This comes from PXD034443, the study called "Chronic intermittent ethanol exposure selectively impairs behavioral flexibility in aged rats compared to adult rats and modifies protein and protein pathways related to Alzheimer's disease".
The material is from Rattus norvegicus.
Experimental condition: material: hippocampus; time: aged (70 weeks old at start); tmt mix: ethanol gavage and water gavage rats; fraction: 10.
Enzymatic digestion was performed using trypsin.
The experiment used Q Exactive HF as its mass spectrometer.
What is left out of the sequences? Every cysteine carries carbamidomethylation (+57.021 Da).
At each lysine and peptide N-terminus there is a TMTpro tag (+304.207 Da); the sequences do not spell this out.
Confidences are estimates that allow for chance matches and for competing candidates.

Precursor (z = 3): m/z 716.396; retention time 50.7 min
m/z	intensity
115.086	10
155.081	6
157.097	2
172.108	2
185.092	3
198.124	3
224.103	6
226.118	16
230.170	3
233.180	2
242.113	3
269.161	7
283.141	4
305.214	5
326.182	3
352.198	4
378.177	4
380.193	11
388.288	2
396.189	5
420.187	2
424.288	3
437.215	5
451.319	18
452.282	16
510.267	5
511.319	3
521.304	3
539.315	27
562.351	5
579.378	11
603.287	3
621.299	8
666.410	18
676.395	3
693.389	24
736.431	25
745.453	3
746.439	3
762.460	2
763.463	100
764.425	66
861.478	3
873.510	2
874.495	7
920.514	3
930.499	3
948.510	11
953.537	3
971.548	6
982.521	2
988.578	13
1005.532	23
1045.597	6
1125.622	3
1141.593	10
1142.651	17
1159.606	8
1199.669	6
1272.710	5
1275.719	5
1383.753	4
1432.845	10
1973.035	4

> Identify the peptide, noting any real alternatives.
FSPGAPSGPGPQPSQK (confidence 0.99)

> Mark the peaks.
| m/z | ion |
|---|---|
| 451.32 | y1 |
| 579.38 | y2 |
| 666.41 | y3 |
| 763.46 | y4 |
| 988.58 | y6 |
| 1045.60 | y7 |
| 1142.65 | y8 |
| 1199.67 | y9 |
| 1383.75 | y11 |
| 452.28 | b1 |
| 539.32 | b2 |
| 693.39 | b4 |
| 764.43 | b5 |
| 861.48 | b6 |
| 948.51 | b7 |
| 1005.53 | b8 |
| 1159.61 | b10 |
| 562.35 | y2-NH3 |
| 745.45 | y4-H2O |
| 746.44 | y4-NH3 |
| 873.51 | y5-H2O |
| 874.50 | y5-NH3 |
| 971.55 | y6-NH3 |
| 1125.62 | y8-NH3 |
| 521.30 | b2-H2O |
| 930.50 | b7-H2O |
| 1141.59 | b10-H2O |
| 424.29 | a1 |
| 511.32 | a2 |
| 736.43 | a5 |
| 920.51 | a7 |
| 155.08 | internal PG |
| 157.10 | internal SP-CO |
| 185.09 | internal SP |
| 198.12 | internal PQ-CO |
| 224.10 | internal SPG-H2O |
| 226.12 | internal PQ |
| 242.11 | internal SPG |
| 283.14 | internal GPQ |
| 380.19 | internal PGPQ |
| 396.19 | internal PSGPG |
| 305.21 | whole tag |

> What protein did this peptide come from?
Zyxin (Zyx, D4A7U1), residues 374 to 389.